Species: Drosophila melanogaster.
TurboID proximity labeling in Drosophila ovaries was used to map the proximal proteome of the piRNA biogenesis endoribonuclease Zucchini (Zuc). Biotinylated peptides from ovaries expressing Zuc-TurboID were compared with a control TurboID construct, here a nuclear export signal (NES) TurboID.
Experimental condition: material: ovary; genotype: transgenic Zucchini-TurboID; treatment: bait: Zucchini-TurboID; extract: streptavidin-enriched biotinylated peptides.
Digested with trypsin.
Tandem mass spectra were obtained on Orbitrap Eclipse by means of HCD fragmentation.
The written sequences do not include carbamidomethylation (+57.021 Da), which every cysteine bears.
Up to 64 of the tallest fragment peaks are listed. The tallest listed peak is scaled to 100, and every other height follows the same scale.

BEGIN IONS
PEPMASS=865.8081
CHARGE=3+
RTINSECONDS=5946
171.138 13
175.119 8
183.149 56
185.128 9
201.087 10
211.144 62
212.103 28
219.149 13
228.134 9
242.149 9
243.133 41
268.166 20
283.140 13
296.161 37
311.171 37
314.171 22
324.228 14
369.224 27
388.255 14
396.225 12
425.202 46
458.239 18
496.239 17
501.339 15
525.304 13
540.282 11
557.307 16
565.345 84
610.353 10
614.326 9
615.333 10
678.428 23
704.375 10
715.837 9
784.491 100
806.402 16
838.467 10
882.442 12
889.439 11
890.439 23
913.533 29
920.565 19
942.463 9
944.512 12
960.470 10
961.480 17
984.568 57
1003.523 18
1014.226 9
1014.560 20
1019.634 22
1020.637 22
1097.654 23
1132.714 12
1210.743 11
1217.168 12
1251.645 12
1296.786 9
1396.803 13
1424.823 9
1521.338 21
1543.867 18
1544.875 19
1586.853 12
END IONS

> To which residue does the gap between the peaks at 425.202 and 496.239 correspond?
It works out to 71.037, which fits alanine (A) (residue mass 71.037).

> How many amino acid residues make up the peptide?
It has 24 residues.

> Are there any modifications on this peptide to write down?
Yes, specifically cyclisation to pyroglutamate on the N-terminus.

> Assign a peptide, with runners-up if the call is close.
[Gln->pyro-Glu]-QALEAPNVFVFGELLAEPSVLQLK (prob. 99%)

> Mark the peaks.
268.166 = a(3) | 283.140 = APN internal | 296.161 = b(3) | 311.171 = PNV internal | 314.171 = ALE internal | 388.255 = y(3) | 425.202 = b(4) | 458.239 = PNVF internal | 496.239 = b(5) | 501.339 = y(4) | 525.304 = PSVLQ internal | 557.307 = PNVFV internal | 704.375 = PNVFVF internal | 784.491 = y(7) | 806.402 = b(8) | 913.533 = y(8) | 984.568 = y(9) | 1097.654 = y(10) | 1210.743 = y(11) | 1396.803 = y(13) | 1543.867 = y(14) | 1544.875 = y(14) iso1

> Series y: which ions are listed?
y3, y4, y7, y8, y9, y10, y11, y13 and y14.